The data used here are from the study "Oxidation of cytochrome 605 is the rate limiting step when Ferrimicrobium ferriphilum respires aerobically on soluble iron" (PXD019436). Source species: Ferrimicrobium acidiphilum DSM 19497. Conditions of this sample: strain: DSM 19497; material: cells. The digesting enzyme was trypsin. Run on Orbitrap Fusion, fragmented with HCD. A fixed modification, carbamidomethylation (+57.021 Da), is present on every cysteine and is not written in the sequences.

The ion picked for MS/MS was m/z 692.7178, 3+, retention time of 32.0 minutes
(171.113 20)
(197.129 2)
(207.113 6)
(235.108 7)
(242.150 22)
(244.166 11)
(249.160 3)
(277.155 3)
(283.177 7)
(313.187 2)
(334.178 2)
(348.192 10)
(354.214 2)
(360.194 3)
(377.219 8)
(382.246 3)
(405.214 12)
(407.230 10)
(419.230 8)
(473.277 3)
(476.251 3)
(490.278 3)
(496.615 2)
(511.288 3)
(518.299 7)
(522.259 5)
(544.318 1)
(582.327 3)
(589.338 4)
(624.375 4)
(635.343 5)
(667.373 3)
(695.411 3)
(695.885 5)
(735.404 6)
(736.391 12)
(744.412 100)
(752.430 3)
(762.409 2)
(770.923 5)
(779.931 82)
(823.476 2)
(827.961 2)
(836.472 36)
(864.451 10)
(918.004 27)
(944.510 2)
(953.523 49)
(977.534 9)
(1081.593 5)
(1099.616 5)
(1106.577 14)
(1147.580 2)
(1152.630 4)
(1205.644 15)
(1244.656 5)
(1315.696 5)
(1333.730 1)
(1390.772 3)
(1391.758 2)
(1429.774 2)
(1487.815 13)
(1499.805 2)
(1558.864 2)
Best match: AVAYIAPGKVEIQTIDYPK
Match confidence: high, 99%
Modifications: none
Molecular formula: C97H154N22O28
Source protein: Glutathione-independent formaldehyde dehydrogenase (fdhA, A0A0D8FW21)
Location: 6-24
Species: Ferrimicrobium acidiphilum
Neutral mass: 2075.132 Da
Order not shown by the fragments: A1-V2, P18-K19
What each peak is: 171.11: b2, 207.11: internal-AY-CO, 235.11: internal-AY, 242.15: b3, 244.17: y2, 249.16: internal-YI-CO, 277.16: internal-YI, 283.18: internal-PGK, 334.18: internal-VAY, 348.19: internal-AYI, 354.21: internal-APGK, 377.22: a4, 382.25: internal-PGKV, 405.21: b4, 407.23: y3, 419.23: internal-AYIA, 511.29: internal-PGKVE, 518.30: b5, 522.26: y4, 589.34: b6, 624.38: internal-PGKVEI, 635.34: y5, 667.37: y11^2, 695.89: y12^2, 735.40: y13-H2O^2, 736.39: y6, 744.41: y13^2, 770.92: y14-H2O^2, 779.93: y14^2, 827.96: y15-NH3^2, 836.47: y15^2, 864.45: y7, 918.00: y16^2, 944.51: y17-H2O^2, 953.52: y17^2, 977.53: y8, 1099.62: b11, 1106.58: y9, 1205.64: y10, 1333.73: y11, 1390.77: y12, 1487.82: y13, 1558.86: y14